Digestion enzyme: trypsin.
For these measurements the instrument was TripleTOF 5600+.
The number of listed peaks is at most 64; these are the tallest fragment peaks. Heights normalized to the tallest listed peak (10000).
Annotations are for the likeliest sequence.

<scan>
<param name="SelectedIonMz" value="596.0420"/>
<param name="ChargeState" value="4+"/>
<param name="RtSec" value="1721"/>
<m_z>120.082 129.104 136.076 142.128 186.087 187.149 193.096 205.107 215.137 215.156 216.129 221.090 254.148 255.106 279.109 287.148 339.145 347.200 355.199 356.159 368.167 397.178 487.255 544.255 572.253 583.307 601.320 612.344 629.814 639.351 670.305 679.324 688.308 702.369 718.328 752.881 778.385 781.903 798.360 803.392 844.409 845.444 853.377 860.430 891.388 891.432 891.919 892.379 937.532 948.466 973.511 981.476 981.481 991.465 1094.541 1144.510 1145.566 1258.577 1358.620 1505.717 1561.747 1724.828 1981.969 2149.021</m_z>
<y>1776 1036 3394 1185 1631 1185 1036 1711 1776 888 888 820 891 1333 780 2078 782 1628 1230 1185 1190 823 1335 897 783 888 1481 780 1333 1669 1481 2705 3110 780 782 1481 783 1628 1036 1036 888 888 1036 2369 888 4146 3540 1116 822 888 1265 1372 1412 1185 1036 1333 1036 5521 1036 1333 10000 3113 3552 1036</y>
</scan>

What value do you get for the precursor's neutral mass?
M = (m/z − 1.00728) × 4 = 2380.139 Da.

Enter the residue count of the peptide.
21 residues in total.

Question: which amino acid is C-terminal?
That is lysine (K).

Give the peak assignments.
y6 at 688.308, y7 +R at 844.409, y8 +H at 981.476, y10 +NY at 1258.577, y11++ +V at 679.324, y13 +GF at 1561.747, y14 +Y at 1724.828, y15++ +G at 891.432, y17 +SL at 1981.969, y17++ at 991.465, b2 +LT at 215.137, b5 +GQS at 487.255, y1-H2O at 129.104, y6-H2O at 670.305, y19-H2O at 2149.021, b3-H2O at 254.148, b6-NH3 at 583.307, b7-H2O at 639.351, b8-NH3 at 803.392, b9-NH3 at 860.430, int. GQ at 186.087, int. GY-CO at 193.096, int. GY at 221.090, imm F at 120.082, imm Y at 136.076

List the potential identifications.
1. LTGQSLGYGFVNYHRPEDAEK	99%

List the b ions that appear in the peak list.
b2 and b5.

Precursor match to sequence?
With a calculated m/z of 596.0435, the error comes to -2.5 ppm.

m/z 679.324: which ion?
The annotation at m/z 679.324 is y11++, which stands for the last 11 residues (VNYHRPEDAEK), charge 2+.

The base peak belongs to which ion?
m/z 1561.747 is assigned as y13, that is, the last 13 residues (GFVNYHRPEDAEK), charge 1+.